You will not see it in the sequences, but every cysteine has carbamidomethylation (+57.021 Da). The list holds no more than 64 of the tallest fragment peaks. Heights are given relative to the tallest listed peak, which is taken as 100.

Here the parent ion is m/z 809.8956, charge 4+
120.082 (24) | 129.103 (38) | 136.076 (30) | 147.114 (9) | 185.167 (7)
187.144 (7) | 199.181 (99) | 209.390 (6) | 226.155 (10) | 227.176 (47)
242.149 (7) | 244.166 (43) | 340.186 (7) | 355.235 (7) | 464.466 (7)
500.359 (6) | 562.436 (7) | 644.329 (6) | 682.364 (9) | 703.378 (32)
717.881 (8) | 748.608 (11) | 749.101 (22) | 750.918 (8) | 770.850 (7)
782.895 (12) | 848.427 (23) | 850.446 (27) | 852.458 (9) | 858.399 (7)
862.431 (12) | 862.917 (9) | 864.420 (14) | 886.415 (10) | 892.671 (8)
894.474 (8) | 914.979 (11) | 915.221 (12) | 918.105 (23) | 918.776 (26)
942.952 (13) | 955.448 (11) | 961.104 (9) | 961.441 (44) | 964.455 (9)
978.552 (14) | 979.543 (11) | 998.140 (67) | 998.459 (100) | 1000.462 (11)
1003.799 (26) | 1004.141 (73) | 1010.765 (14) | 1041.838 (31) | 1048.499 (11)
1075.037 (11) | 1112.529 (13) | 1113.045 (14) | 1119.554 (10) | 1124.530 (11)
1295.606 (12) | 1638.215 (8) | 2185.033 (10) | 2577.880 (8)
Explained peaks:
| m/z | ion |
|---|---|
| 120.082 | Imm-F |
| 129.103 | y1-18 |
| 136.076 | Imm-Y |
| 147.114 | y1 |
| 199.181 | a2 |
| 226.155 | y2-18 |
| 227.176 | b2 |
| 242.149 | int LQ |
| 244.166 | y2 |
| 355.235 | b3 |
| 703.378 | y6 |
| 782.895 | y14^2+ |
| 848.427 | y15^2+ |
| 850.446 | y7 |
| 918.105 | y24^3+ |
| 961.104 | y25^3+ |
| 961.441 | y25^3+ isotope |
| 964.455 | b25^3+ |
| 978.552 | y8 |
| 998.140 | b26^3+ |
| 1003.799 | y26^3+ |
| 1004.141 | y26^3+ isotope |
| 1048.499 | y19^2+ |
| 1112.529 | y20^2+ |
Possible identities:
1. ILQEYVEHQVDDAMMANAAQKFPFNTPK selected as M+1 (prob. 85%)
Modifications: none; Molecular formula: C144H219N37O44S2; Share of listed intensity explained: 57%; Bond coverage: 13 of 27; Taxon: Homo sapiens; Measured neutral mass: 3235.553 Da (M+1 peak); Order taken from the database: Y5-H8, V10-A13, M15-Q20, P23-N25

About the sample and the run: The sample was prepared from Homo sapiens. Conditions of this sample: strain: MDA-MB-231 bone tropic 1833 subclone; material: conditioned medium (secretome); treatment: normoxia (21% oxygen); time: 24 h; medium: serum-free DMEM; method: label-free. enzyme=trypsin. Ions fragmented via HCD.